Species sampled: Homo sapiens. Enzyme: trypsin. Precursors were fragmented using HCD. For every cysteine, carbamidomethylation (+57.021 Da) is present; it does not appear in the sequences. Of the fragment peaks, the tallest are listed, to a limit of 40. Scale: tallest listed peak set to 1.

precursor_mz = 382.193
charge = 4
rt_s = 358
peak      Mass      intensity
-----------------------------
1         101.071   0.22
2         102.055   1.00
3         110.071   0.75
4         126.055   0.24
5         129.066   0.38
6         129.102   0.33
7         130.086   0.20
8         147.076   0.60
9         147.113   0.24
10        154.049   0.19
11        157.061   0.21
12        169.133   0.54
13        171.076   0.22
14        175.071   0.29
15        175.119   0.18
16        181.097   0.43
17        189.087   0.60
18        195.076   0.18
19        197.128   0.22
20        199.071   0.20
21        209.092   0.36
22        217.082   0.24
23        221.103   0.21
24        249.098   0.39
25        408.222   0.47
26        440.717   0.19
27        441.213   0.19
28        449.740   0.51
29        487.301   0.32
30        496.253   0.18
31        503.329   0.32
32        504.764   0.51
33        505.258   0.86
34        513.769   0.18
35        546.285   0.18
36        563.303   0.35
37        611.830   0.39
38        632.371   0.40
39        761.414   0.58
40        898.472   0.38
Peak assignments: y(1) (147.113); y(4) (503.329); y(5) (632.371); y(6) (761.414); y(7) (898.472); y(7)^2 (449.740); y(8)^2 (513.769); y(9)^2 (563.303); y(10)^2 (611.830); y(10)^3 (408.222); b(2) (175.071); y(1)-H2O (129.102); y(1)-NH3 (130.086); y(8)-H2O^2 (504.764); y(8)-NH3^2 (505.258); b(2)-H2O (157.061); a(2) (147.076); internal PV-CO (169.133); internal SE-CO (189.087); internal PV (197.128); internal SE-H2O (199.071); internal SE (217.082); immonium Q (101.071); immonium E (102.055); immonium H (110.071)
Candidate: SSEPVQHEESIRK
Reliability: 90%
Modified residues: none
Formula: C63H104N20O24
Explained intensity: 73%
From protein: Tight junction protein 2 (TJP2, Q9UDY2)
Protein's organism: Homo sapiens
Order taken from the database: S10-R12